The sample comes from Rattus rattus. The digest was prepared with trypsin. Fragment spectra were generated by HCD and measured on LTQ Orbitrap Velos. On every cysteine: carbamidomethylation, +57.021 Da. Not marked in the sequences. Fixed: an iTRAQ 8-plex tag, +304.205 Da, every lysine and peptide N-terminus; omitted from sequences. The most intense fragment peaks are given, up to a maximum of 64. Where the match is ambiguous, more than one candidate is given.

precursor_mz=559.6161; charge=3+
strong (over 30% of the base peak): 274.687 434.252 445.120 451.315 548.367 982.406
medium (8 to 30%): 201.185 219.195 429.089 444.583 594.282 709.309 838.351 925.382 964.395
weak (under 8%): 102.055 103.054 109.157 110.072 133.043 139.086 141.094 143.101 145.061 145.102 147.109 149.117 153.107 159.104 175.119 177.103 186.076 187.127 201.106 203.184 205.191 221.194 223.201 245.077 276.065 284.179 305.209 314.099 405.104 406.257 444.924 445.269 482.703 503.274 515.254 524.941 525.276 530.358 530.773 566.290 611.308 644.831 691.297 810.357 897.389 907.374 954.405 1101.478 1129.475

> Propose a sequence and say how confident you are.
ECDESGFPK
ID confidence: almost certain
Other contenders: none

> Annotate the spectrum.
102.055 imm E | 133.043 imm C(cam) | 145.061 int SG | 245.077 int DE | 274.687 y2^2 | 276.065 int CD | 305.209 whole tag | 405.104 int CDE | 406.257 a1 | 434.252 b1 | 451.315 y1 | 530.358 y2-H2O | 548.367 y2 | 566.290 a2 | 594.282 b2 | 691.297 b3-H2O | 709.309 b3 | 810.357 a4 | 838.351 b4 | 897.389 a5 | 907.374 b5-H2O | 925.382 b5 | 954.405 a6 | 964.395 b6-H2O | 982.406 b6 | 1101.478 a7 | 1129.475 b7

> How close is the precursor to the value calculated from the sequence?
The expected m/z is 559.6185, making the error -4.3 ppm.

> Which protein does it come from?
VPS35 endosomal protein-sorting factor-like (Vps35l, Q5XI83, Rattus norvegicus), residues 453 to 461 (other genes whose proteins hold it: 1).

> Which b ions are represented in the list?
b1, b2, b3, b4, b5, b6 and b7.